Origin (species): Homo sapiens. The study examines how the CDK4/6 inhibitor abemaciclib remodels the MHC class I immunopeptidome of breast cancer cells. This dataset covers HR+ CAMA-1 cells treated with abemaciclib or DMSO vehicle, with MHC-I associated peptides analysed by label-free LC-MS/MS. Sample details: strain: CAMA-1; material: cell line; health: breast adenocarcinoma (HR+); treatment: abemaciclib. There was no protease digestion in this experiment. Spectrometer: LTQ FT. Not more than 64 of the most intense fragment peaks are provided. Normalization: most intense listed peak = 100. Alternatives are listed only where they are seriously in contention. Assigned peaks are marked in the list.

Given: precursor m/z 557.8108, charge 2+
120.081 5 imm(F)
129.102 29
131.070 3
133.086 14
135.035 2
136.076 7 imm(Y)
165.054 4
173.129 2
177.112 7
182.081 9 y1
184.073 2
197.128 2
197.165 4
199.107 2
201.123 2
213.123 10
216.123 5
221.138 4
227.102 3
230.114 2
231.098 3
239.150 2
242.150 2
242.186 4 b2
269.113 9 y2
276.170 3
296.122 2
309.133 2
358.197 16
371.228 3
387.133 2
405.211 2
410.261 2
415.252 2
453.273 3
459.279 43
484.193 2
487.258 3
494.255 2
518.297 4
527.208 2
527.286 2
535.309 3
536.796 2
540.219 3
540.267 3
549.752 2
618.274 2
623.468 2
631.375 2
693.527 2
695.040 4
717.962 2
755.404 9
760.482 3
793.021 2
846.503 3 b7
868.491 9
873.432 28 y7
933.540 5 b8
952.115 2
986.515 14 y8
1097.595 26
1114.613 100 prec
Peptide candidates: {"KIFKELSSY": "very strong"}
Monoisotopic mass: 1113.6070 Da
Intensity explained: 40%
Bond coverage: 4 of 8
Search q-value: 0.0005
Source protein: Leucyl-cystinyl aminopeptidase (LNPEP, Q9UIQ6)
Taxon: Homo sapiens
Neutral mass: 1113.607 Da
Residues the ladder does not order: F3-S7